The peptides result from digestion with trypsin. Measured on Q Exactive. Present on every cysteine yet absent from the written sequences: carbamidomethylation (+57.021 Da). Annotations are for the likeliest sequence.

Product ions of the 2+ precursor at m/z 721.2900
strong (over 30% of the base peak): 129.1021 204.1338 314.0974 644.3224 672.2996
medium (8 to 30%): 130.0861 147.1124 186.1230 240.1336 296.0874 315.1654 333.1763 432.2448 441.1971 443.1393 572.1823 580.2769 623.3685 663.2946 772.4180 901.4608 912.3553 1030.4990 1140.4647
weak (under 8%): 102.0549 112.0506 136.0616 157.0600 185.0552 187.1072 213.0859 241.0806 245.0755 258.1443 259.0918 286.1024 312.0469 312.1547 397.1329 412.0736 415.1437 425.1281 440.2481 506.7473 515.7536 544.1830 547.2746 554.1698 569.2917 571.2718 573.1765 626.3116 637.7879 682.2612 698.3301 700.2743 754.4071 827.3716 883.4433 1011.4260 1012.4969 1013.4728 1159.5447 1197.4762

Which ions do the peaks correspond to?
147.1124,y(1)
204.1338,y(2)
333.1763,y(3)
432.2448,y(4)
547.2746,y(5)
644.3224,y(6)
772.4180,y(7)
901.4608,y(8)
1030.4990,y(9)
515.7536,y(9)++
1159.5447,y(10)
580.2769,y(10)++
637.7879,y(11)++
412.0736,b(3)
129.1021,y(1)-H2O
130.0861,y(1)-NH3
186.1230,y(2)-H2O
187.1072,y(2)-NH3
315.1654,y(3)-H2O
626.3116,y(6)-H2O
754.4071,y(7)-H2O
883.4433,y(8)-H2O
1012.4969,y(9)-H2O
1013.4728,y(9)-NH3
506.7473,y(9)-H2O++
571.2718,y(10)-H2O++
185.0552,b(2)-H3PO4
314.0974,b(3)-H3PO4
443.1393,b(4)-H3PO4
572.1823,b(5)-H3PO4
700.2743,b(6)-H3PO4
912.3553,b(8)-H3PO4
1011.4260,b(9)-H3PO4
1140.4647,b(10)-H3PO4
672.2996,parent-H3PO4++
213.0859,int PD
240.1336,int EK-H2O
241.0806,int EE-H2O
245.0755,int DE
258.1443,int EK
259.0918,int EE
312.1547,int PDV
440.2481,int KPDV
441.1971,int PDVE
102.0549,imm. E

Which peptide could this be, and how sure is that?
S[+79.9663]DEEEKPDVEGK (confident)

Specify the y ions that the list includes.
y1, y2, y3, y4, y5, y6, y7, y8, y9, y10 and y11.

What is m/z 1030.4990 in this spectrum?
That peak, m/z 1030.4990, is y(9): the last 9 residues (EEKPDVEGK), charge 1+.